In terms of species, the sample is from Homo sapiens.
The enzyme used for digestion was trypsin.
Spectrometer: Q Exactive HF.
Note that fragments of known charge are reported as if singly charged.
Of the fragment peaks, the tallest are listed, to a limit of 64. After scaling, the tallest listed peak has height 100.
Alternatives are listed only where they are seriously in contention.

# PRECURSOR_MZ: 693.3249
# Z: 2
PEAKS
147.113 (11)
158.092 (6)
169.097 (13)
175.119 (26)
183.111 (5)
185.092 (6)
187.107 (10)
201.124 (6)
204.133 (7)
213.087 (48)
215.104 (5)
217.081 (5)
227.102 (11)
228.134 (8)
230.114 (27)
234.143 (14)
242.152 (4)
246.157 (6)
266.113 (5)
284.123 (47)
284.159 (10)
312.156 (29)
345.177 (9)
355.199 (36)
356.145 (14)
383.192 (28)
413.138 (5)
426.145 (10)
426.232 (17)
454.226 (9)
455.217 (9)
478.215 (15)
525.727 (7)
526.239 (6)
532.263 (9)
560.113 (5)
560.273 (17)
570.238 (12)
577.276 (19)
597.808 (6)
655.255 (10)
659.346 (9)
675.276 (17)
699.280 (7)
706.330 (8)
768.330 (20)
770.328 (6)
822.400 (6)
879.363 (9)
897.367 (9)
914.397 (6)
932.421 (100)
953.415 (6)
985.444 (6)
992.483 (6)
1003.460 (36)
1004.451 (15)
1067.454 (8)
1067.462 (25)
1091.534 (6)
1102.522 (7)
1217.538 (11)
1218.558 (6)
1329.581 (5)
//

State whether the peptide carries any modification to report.
No, none.

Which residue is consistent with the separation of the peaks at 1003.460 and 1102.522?
The gap equals 99.062 and corresponds to valine (V), which has a residue mass of 99.068.

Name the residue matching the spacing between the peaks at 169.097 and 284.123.
It works out to 115.026, which fits aspartate (D) (residue mass 115.027).

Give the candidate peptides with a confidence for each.
APDVAPEEVDESK [0.99]

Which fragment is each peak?
* 147.113 = y1
* 234.143 = y2
* 478.215 = y4
* 577.276 = y5
* 706.330 = y6
* 932.421 = y8
* 1003.460 = y9
* 1102.522 = y10
* 1217.538 = y11
* 169.097 = b2
* 284.123 = b3
* 383.192 = b4
* 454.226 = b5
* 345.177 = y3-H2O
* 914.397 = y8-H2O
* 985.444 = y9-H2O
* 266.113 = b3-H2O
* 355.199 = a4
* 426.232 = a5
* 312.156 = internal PDV
* 356.145 = internal PEE
* 570.238 = internal PEEVD
* 699.280 = internal PEEVDE

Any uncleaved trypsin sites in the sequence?
There are none.

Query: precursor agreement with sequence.
Theoretical m/z 693.3252; mass error -0.4 ppm.

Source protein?
Neurabin-2 (PPP1R9B, Q96SB3), residues 371 to 383.

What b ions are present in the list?
b2, b3, b4 and b5.